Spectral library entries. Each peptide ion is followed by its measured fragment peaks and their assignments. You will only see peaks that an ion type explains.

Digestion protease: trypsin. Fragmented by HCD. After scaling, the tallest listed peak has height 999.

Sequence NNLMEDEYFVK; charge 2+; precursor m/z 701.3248
> 147.11[378] y1
> 201.10[83] a2
> 212.07[387] b2-NH3
> 229.09[999] b2
> 246.18[266] y2
> 293.11[63] EY internal
> 325.15[230] b3-NH3
> 342.18[334] b3
> 393.25[222] y3
> 556.31[142] y4
> 685.36[118] y5
> 783.36[111] y6-NH3
> 800.39[206] y6
> 911.42[92] y7-H2O
> 929.43[500] y7
> 1060.47[613] y8
> 1173.55[208] y9
Est. probability: 99%

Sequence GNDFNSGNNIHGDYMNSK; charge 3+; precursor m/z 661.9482
> 155.05[547] b2-NH3
> 172.07[949] b2
> 234.14[728] y2
> 270.07[469] b3-NH3
> 287.10[896] b3
> 348.19[510] y3
> 476.21[458] y8^2
> 479.22[332] y4
> 642.29[426] y5
> 675.30[545] y12^2
> 718.82[723] y13^2
> 767.33[528] y14-NH3^2
> 775.84[661] y14^2
> 814.34[978] y7
> 849.37[383] y15^2
> 951.40[999] y8
> 1064.48[368] y9
> 1160.50[503] y10-H2O
Est. probability: 99%

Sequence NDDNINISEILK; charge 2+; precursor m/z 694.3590
> 147.11[460] y1
> 202.08[171] a2
> 212.07[159] b2-H2O
> 230.08[668] b2
> 260.20[332] y2
> 327.10[164] b3-H2O
> 345.10[265] b3
> 373.28[142] y3
> 459.15[247] b4
> 589.36[322] y5
> 702.44[203] y6
> 816.48[999] y7
> 1158.64[261] y10
Est. probability: 99%

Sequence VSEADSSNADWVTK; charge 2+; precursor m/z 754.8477
> 159.09[154] imm W
> 159.11[546] a2
> 169.10[613] b2-H2O
> 186.09[131] NA internal
> 187.11[722] b2
> 189.09[274] SE-CO internal
> 199.07[227] SE-H2O internal
> 217.08[646] SE internal
> 248.16[746] y2
> 288.12[558] SEA internal
> 298.14[883] b3-H2O
> 316.15[143] b3
> 347.23[310] y3
> 387.19[154] b4
> 403.15[194] SEAD internal
> 502.22[155] b5
> 597.28[126] y11^2
> 648.34[334] y5
> 833.43[489] y7
> 920.45[583] y8
> 1007.48[837] y9
> 1104.50[119] y10-H2O
> 1122.51[999] y10
> 1193.53[724] y11
> 1322.58[224] y12
> 1409.62[357] y13
Est. probability: 99%

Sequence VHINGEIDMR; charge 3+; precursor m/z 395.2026
> 175.12[583] y1
> 237.14[523] b2
> 306.16[999] y2
> 350.22[124] b3
> 421.19[694] y3
> 521.29[167] b5
> 534.27[301] y4
> 622.33[239] a6
> 650.33[200] b6
Est. probability: 99%

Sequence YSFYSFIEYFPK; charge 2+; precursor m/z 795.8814
> 223.11[514] a2
> 233.09[410] b2-H2O
> 244.17[999] y2
> 251.10[595] b2
> 283.14[586] FY-CO internal
> 311.14[198] FY internal
> 380.16[635] b3-H2O
> 391.23[528] y3
> 398.17[259] b3
> 477.23[167] SFIE internal
> 553.26[277] FIEY internal
> 554.30[291] y4
> 683.34[260] y5
> 778.40[226] y6-H2O
> 943.49[312] y7
> 1030.53[983] y8
> 1193.59[354] y9
Est. probability: 99%